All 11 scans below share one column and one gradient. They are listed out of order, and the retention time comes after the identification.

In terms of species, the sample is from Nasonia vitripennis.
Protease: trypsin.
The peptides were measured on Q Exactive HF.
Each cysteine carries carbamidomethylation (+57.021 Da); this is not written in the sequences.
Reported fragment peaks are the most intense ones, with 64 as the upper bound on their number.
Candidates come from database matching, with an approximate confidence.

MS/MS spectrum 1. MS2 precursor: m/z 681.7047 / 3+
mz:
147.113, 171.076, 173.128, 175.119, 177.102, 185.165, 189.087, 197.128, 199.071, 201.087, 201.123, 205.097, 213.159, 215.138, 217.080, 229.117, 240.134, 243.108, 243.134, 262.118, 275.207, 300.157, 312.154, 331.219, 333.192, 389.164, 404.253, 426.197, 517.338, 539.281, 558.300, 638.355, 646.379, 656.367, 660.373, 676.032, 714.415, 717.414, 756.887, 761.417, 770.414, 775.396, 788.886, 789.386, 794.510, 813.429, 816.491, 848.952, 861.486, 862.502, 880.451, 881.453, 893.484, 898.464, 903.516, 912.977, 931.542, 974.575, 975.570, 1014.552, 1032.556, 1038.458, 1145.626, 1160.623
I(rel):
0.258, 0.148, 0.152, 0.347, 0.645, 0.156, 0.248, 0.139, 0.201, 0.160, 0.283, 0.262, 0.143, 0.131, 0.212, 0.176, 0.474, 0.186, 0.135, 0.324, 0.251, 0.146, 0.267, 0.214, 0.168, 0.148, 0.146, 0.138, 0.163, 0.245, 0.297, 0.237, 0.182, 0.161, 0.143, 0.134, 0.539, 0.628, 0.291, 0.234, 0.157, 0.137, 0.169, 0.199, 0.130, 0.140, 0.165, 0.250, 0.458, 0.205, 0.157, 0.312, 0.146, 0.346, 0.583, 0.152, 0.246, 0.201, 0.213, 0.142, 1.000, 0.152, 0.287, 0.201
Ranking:
- EKADIVNQIESVAEIEKK [99%]
Matched peaks: 147.11 (y1); 185.17 (int IV-CO); 189.09 (int ES-CO); 199.07 (int ES-H2O); 201.09 (int AE); 201.12 (int DI-CO); 213.16 (int IV); 215.14 (int IE-CO); 217.08 (int ES); 229.12 (int DI); 240.13 (b2-H2O); 243.11 (int NQ); 243.13 (int IE); 275.21 (y2); 300.16 (int ADI); 312.15 (b3-NH3); 404.25 (y3); 426.20 (b4-H2O); 517.34 (y4); 539.28 (b5-H2O); 638.36 (b6-H2O); 646.38 (y5); 656.37 (b6); 676.03 (p-NH3^3); 717.41 (y6); 770.41 (b7); 816.49 (y7); 848.95 (y15-H2O^2); 880.45 (b8-H2O); 881.45 (b8-NH3); 893.48 (y16^2); 898.46 (b8); 903.52 (y8); 1014.55 (y9-H2O); 1032.56 (y9); 1145.63 (y10)
RT: 65.1 min

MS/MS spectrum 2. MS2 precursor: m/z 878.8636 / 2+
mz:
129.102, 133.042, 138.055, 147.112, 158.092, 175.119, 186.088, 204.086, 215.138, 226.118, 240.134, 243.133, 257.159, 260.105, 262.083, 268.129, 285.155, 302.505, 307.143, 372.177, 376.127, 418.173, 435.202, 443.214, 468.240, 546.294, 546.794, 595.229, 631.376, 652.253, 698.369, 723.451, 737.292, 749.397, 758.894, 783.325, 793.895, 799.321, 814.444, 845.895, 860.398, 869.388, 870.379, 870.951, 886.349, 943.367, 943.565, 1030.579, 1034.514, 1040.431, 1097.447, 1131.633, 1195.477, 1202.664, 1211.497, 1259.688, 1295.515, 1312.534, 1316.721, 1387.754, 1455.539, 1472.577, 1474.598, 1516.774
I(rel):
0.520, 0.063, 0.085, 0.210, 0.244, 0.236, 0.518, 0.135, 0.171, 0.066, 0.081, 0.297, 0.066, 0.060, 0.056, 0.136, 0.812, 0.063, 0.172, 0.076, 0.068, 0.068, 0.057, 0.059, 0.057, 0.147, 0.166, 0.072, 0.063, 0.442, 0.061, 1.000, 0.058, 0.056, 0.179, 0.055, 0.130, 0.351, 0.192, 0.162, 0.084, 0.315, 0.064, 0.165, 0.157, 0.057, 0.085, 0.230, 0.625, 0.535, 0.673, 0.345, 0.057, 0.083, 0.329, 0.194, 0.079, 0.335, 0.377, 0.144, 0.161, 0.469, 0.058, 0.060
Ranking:
- NAVCTNGPGSFGCQCK [99%]
Matched peaks: 129.10 (y1-H2O); 133.04 (imm. C(cam)); 147.11 (y1); 158.09 (a2); 186.09 (b2); 257.16 (a3); 260.11 (int VC); 262.08 (int CT); 268.13 (b3-NH3); 285.16 (b3); 307.14 (y2); 376.13 (int CTN); 418.17 (y3-NH3); 435.20 (y3); 595.23 (y4); 652.25 (y5); 799.32 (y6); 886.35 (y7); 943.37 (y8); 1040.43 (y9); 1097.45 (y10); 1211.50 (y11); 1295.52 (y12-NH3); 1312.53 (y12); 1455.54 (y13-NH3); 1472.58 (y13)
RT: 32.3 min

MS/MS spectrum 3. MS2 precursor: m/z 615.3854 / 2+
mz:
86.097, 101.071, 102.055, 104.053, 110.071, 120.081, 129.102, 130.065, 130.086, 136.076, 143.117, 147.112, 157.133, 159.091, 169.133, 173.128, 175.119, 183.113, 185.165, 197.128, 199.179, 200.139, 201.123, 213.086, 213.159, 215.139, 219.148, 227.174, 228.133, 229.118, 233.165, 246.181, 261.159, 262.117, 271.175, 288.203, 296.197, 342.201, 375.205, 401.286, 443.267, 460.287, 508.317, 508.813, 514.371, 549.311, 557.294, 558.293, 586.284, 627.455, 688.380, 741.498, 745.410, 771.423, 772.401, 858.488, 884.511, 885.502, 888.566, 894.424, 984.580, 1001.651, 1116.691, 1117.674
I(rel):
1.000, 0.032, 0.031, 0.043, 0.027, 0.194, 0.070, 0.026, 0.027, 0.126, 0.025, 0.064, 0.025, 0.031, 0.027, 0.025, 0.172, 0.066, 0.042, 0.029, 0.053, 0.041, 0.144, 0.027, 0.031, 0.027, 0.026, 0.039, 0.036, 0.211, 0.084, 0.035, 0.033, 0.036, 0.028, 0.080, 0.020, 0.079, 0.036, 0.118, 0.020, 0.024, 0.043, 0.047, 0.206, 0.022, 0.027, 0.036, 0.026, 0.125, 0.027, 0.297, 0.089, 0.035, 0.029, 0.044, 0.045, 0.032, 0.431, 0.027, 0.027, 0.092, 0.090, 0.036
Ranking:
- LDIFNLIIIR [99%]
Matched peaks: 86.10 (imm. L/I); 120.08 (imm. F); 175.12 (y1); 199.18 (int LI-CO); 200.14 (int NL-CO); 201.12 (a2); 227.17 (int LI); 228.13 (int NL); 229.12 (b2); 233.17 (int IF-CO); 261.16 (int IF); 262.12 (int FN); 271.18 (y2-NH3); 288.20 (y2); 342.20 (b3); 375.21 (int IFN); 401.29 (y3); 514.37 (y4); 586.28 (b5-NH3); 627.46 (y5); 741.50 (y6); 888.57 (y7); 1001.65 (y8)
Likely interfering peptide: LTLKAEDLVLGDVVEVK, charge 3, m/z 614.36; its peaks: 147.11 (y1); 215.14 (b2); 246.18 (y2); 745.41 (y7); 771.42 (b7); 858.49 (y8); 884.51 (b8)
RT: 90.1 min

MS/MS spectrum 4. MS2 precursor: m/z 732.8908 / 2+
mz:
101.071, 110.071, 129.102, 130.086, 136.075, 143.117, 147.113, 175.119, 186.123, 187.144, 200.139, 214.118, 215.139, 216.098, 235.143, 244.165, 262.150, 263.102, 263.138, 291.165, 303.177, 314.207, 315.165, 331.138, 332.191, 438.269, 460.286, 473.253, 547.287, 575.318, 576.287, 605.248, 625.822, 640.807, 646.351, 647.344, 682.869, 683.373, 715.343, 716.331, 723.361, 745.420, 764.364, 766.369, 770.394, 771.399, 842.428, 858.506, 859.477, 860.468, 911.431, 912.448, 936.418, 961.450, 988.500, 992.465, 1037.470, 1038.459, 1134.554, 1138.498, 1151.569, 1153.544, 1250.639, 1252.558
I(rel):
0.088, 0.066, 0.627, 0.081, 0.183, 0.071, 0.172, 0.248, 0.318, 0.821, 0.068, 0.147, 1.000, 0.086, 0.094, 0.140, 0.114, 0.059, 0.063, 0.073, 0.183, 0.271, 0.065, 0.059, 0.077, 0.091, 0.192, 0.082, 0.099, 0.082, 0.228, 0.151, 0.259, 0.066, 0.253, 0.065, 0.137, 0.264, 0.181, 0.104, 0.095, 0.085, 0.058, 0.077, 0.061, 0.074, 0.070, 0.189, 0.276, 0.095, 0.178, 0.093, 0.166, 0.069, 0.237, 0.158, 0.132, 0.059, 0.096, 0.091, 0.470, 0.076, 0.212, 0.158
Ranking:
- TLVYENVADKNAK [99%]
Matched peaks: 129.10 (y1-H2O); 130.09 (y1-NH3); 136.08 (imm. Y); 147.11 (y1); 186.12 (int NV-CO); 187.14 (a2); 200.14 (y2-H2O); 214.12 (int NV); 215.14 (b2); 235.14 (int VY-CO); 263.14 (int VY); 314.21 (b3); 315.17 (y3-NH3); 332.19 (y3); 460.29 (y4); 575.32 (y5); 576.29 (y10^2); 625.82 (y11^2); 646.35 (y6); 745.42 (y7); 842.43 (y8-NH3); 988.50 (y9); 1151.57 (y10); 1250.64 (y11)
RT: 28.9 min

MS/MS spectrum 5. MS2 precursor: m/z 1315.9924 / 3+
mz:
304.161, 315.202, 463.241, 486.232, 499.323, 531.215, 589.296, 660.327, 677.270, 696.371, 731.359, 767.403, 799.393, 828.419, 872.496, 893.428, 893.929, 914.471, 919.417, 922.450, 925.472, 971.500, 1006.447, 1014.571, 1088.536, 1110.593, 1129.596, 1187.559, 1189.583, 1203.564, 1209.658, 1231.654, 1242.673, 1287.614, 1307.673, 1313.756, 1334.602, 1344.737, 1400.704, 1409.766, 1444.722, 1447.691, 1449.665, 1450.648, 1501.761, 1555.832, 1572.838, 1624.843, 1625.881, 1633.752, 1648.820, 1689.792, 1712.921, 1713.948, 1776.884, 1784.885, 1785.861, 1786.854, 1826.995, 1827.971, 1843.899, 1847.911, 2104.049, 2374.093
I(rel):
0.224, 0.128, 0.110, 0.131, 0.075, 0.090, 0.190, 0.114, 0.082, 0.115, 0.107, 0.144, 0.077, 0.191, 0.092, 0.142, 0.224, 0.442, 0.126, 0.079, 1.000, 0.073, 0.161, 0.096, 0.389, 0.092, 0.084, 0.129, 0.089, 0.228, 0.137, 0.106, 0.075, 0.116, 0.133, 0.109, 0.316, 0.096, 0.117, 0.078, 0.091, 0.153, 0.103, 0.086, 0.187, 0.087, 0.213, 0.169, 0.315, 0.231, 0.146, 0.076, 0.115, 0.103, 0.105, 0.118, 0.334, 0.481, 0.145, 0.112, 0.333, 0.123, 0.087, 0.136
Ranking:
- GANKDPIAFPVVSLYPDGNFPIGEIMDYPPAAGIDER [90%]
Matched peaks: 304.16 (y2); 463.24 (y9^2); 486.23 (b5); 531.22 (int PDGNF); 589.30 (y5); 660.33 (y6); 696.37 (b7); 731.36 (y7); 767.40 (b8); 828.42 (y8); 914.47 (b9); 922.45 (y17^2); 925.47 (y9); 1088.54 (y10); 1110.59 (b11); 1187.56 (y22^2); 1203.56 (y11); 1209.66 (b12); 1334.60 (y12); 1409.77 (b14); 1447.69 (y13); 1555.83 (b15-NH3); 1572.84 (b15); 1633.75 (y15); 1843.90 (y17); 2374.09 (y22)
Likely interfering peptide: AFEEAEKNSPAIIFIDELDAIAPK, charge 2, m/z 1316.18; its peaks: 315.20 (y3); 499.32 (y5); 919.42 (b8); 971.50 (y9); 1006.45 (b9); 1231.65 (y11); 1287.61 (b12); 1344.74 (y12); 1400.70 (b13); 1827.00 (y17)
RT: 88.1 min

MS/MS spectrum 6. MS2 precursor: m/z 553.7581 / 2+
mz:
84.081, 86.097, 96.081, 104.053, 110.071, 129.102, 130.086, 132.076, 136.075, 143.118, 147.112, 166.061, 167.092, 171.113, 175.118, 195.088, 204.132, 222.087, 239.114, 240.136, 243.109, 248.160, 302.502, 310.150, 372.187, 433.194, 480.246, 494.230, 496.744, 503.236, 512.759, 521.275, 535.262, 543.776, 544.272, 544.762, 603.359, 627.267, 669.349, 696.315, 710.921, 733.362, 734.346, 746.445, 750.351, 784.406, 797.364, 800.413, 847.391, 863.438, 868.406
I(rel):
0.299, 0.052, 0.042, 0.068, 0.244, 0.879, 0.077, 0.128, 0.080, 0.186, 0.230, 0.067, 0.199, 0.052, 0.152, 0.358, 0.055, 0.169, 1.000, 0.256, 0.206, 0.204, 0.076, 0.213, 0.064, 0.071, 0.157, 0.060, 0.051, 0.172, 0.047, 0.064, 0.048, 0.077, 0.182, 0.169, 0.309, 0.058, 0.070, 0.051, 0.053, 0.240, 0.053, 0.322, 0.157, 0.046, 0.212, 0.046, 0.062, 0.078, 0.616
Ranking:
- THATTDTMTK [90%]
Matched peaks: 84.08 (imm. K-NH3); 104.05 (imm. M); 110.07 (imm. H); 129.10 (y1-H2O); 130.09 (y1-NH3); 147.11 (y1); 239.11 (b2); 248.16 (y2); 310.15 (b3); 480.25 (y4); 494.23 (b5-H2O); 503.24 (y9^2); 544.76 (p-H2O^2); 627.27 (b6); 696.32 (y6); 797.36 (y7); 868.41 (y8)
RT: 7.8 min

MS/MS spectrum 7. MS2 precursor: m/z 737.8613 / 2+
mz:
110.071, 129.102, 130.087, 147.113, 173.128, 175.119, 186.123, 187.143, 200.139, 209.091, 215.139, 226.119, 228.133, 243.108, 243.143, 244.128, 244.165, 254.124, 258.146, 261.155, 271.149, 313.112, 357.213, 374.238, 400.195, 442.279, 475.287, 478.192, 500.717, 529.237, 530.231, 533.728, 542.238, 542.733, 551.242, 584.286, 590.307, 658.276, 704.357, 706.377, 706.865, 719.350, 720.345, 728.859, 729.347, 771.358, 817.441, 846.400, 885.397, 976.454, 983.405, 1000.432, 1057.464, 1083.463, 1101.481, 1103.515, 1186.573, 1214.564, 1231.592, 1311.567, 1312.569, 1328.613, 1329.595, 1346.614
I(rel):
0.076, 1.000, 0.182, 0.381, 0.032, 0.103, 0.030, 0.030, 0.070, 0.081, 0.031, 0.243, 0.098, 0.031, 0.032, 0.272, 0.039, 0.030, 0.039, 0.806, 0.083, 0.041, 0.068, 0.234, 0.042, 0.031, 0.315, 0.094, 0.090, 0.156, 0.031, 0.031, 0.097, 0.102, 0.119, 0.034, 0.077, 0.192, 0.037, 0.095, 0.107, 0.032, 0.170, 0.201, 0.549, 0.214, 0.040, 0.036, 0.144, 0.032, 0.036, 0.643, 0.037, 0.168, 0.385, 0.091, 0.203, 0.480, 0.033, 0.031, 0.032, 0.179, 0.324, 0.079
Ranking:
- NREEELNDTLNK [99%]
Matched peaks: 129.10 (y1-H2O); 130.09 (y1-NH3); 147.11 (y1); 187.14 (int TL-CO); 200.14 (int LN-CO); 215.14 (int TL); 228.13 (int LN); 243.14 (y2-H2O); 244.13 (y2-NH3); 254.12 (b2-NH3); 261.16 (y2); 271.15 (b2); 357.21 (y3-NH3); 374.24 (y3); 400.20 (b3); 475.29 (y4); 500.72 (b8^2); 529.24 (b4); 542.24 (b9-H2O^2); 542.73 (b9-NH3^2); 551.24 (b9^2); 590.31 (y5); 658.28 (b5); 704.36 (y6); 728.86 (p-H2O^2); 729.35 (p-NH3^2); 771.36 (b6); 817.44 (y7); 885.40 (b7); 983.41 (b8-NH3); 1000.43 (b8); 1083.46 (b9-H2O); 1101.48 (b9); 1186.57 (y10-H2O); 1214.56 (b10); 1311.57 (b11-NH3); 1312.57 (b11-NH3 13C); 1328.61 (b11)
RT: 24.7 min

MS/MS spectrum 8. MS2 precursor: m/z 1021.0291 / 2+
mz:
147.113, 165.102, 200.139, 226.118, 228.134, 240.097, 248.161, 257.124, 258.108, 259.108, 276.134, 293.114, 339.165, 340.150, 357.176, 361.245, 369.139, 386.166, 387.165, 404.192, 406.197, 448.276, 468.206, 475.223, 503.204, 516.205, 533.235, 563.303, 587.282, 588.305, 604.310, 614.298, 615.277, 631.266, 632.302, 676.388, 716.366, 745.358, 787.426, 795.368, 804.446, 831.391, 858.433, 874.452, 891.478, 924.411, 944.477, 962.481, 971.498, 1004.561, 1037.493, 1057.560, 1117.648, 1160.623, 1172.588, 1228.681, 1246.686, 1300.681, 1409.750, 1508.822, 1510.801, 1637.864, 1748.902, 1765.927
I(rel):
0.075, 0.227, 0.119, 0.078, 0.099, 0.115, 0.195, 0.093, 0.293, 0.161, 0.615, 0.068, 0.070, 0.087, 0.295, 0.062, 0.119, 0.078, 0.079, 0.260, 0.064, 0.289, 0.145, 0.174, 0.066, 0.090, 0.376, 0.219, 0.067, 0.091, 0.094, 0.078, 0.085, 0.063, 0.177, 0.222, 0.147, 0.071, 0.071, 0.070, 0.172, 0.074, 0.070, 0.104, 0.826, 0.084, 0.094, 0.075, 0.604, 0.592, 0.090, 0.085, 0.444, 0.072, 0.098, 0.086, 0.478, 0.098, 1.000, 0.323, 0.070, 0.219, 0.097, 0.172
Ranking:
- FQQEVYELLSQLDSITK [99%]
Matched peaks: 147.11 (y1); 240.10 (int QE-H2O); 248.16 (y2); 257.12 (int QQ); 258.11 (int QE); 259.11 (b2-NH3); 276.13 (b2); 293.11 (int YE); 339.17 (int QEV-H2O); 357.18 (int QEV); 361.25 (y3); 386.17 (int QQE); 387.17 (b3-NH3); 404.19 (b3); 406.20 (int YEL); 448.28 (y4); 516.21 (b4-NH3); 533.24 (b4); 563.30 (y5); 604.31 (a5); 614.30 (b5-H2O); 615.28 (b5-NH3); 632.30 (b5); 676.39 (y6); 787.43 (y7-NH3); 795.37 (b6); 804.45 (y7); 874.45 (y8-NH3); 891.48 (y8); 924.41 (b7); 1004.56 (y9); 1037.49 (b8); 1117.65 (y10); 1228.68 (y11-H2O); 1246.69 (y11); 1409.75 (y12); 1508.82 (y13); 1637.86 (y14); 1748.90 (y15-NH3); 1765.93 (y15)
RT: 89.2 min

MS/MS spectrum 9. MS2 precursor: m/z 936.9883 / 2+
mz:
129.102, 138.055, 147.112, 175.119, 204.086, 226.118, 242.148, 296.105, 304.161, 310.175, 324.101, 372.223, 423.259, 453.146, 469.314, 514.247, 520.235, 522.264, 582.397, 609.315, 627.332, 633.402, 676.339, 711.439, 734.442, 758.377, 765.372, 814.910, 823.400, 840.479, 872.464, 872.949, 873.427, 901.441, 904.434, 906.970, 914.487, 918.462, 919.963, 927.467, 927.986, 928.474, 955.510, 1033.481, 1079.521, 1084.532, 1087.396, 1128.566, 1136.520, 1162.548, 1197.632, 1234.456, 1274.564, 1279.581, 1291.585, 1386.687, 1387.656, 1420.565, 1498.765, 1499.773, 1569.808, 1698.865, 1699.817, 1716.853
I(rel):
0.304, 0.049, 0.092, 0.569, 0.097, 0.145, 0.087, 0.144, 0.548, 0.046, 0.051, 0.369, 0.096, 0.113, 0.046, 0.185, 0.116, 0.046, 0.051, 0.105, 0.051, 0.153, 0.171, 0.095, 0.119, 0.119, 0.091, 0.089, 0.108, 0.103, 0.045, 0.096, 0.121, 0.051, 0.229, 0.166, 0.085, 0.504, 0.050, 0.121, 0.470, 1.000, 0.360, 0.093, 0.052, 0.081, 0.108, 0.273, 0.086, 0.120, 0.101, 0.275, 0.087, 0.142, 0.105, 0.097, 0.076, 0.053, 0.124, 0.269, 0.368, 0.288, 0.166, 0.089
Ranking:
- KVQIIEEDLERSEER [99%]
Matched peaks: 175.12 (y1); 242.15 (int QI); 304.16 (y2); 469.31 (b4); 520.24 (y4); 582.40 (b5); 676.34 (y5); 711.44 (b6); 823.40 (y13^2); 840.48 (b7); 872.95 (y14^2); 901.44 (y7-NH3); 918.46 (y7); 927.99 (p-H2O^2); 928.47 (p-NH3^2); 955.51 (b8); 1033.48 (y8); 1162.55 (y9); 1197.63 (b10); 1274.56 (y10-NH3); 1291.59 (y10); 1569.81 (b13); 1698.87 (b14)
RT: 38.8 min

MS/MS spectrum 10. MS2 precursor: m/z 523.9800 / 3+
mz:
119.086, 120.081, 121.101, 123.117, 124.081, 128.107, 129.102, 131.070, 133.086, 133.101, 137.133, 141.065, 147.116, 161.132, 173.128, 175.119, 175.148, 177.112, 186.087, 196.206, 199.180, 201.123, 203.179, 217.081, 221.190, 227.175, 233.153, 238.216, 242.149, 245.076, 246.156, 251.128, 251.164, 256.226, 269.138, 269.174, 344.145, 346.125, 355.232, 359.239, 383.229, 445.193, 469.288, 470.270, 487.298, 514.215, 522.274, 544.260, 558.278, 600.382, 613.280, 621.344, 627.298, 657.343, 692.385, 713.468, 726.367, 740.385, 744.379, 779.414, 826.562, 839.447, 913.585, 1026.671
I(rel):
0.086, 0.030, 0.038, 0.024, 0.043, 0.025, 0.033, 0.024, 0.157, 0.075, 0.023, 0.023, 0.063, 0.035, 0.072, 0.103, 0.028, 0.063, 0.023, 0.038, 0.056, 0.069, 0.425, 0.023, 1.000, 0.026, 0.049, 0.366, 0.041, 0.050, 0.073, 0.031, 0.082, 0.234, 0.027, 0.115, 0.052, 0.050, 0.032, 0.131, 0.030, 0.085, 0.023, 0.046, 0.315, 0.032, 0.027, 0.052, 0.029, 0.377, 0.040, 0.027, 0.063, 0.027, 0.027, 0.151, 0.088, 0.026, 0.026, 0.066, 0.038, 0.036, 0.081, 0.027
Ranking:
- VTDEVLSLLLQLAR [99%]
Matched peaks: 173.13 (a2); 175.12 (y1); 201.12 (b2); 246.16 (y2); 344.15 (int DEV); 346.13 (int TDE); 355.23 (int LLQ); 359.24 (y3); 445.19 (b4); 469.29 (y4-H2O); 470.27 (y4-NH3); 487.30 (y4); 544.26 (b5); 600.38 (y5); 657.34 (b6); 713.47 (y6); 726.37 (b7-H2O); 744.38 (b7); 826.56 (y7); 839.45 (b8-H2O); 913.59 (y8); 1026.67 (y9)
RT: 90.4 min

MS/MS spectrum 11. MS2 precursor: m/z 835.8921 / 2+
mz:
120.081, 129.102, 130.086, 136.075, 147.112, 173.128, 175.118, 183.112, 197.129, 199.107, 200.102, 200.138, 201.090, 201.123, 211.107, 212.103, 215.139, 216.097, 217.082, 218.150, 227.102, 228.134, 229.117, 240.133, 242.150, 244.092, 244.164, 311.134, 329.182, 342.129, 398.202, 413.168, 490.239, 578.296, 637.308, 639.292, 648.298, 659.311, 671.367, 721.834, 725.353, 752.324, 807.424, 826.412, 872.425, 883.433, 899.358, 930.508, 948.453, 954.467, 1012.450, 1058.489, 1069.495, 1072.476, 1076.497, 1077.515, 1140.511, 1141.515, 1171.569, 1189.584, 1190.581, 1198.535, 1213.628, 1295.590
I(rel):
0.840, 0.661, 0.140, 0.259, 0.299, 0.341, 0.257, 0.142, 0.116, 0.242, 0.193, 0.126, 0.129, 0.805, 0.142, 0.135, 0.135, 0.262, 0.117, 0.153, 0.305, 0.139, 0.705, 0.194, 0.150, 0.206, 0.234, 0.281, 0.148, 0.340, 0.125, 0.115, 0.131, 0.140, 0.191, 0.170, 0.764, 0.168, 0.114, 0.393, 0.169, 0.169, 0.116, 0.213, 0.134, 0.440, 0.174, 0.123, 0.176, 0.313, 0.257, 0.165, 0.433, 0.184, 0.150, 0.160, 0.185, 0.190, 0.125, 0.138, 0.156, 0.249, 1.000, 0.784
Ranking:
- EVFPEDAGTFTCVAK [99%]
Matched peaks: 120.08 (imm. F); 129.10 (y1-H2O); 130.09 (y1-NH3); 147.11 (y1); 199.11 (int PE-CO); 200.14 (y2-H2O); 201.12 (a2); 211.11 (b2-H2O); 218.15 (y2); 227.10 (int PE); 229.12 (b2); 244.09 (int DAG); 342.13 (int PED); 413.17 (int PEDA); 578.30 (y5); 639.29 (y12-H2O^2); 648.30 (y12^2); 721.83 (y13^2); 826.41 (y7); 883.43 (y8); 954.47 (y9); 1069.50 (y10); 1198.54 (y11); 1295.59 (y12)
RT: 64.8 min